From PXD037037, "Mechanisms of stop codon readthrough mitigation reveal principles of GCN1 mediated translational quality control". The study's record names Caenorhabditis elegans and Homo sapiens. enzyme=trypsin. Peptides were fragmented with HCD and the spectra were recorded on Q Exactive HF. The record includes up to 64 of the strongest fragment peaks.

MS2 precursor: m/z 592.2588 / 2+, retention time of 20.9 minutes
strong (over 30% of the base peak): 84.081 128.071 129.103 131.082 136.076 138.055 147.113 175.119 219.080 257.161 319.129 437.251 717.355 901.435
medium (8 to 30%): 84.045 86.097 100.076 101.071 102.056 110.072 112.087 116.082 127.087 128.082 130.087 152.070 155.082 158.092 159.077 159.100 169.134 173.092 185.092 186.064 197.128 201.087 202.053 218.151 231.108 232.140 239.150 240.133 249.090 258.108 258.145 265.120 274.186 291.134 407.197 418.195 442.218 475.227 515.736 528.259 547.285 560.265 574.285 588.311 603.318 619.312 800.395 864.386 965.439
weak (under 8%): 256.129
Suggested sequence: AM[Oxidation]TM[Oxidation]EINEGR
Reliability: 99%
Mods: oxidation on M2 and oxidation on M4
Elemental formula: C45H78N14O19S2
Calculated mass: 1182.5009 Da
Error: +1.8 ppm
Bonds covered: 7 of 9
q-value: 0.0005
Source protein: Succinate dehydrogenase [ubiquinone] flavoprotein subunit, mitochondrial (sdha-2, O44954)
Organism: Caenorhabditis elegans
Observed mass: 1182.503 Da
Residues the ladder does not order: A1-M2, N7-E8
Ions assigned: 84.045: Imm-E-H2O | 86.097: Imm-L/I | 102.056: Imm-E | 112.087: Imm-R-NH3 | 155.082: b2-CH4SO | 158.092: y1-NH3 | 175.119: y1 | 219.080: b2 | 232.140: y2 | 256.129: b3-CH4SO | 475.227: y4 | 588.311: y5 | 717.355: y6 | 800.395: y7-CH4SO | 864.386: y7 | 901.435: y8-CH4SO | 965.439: y8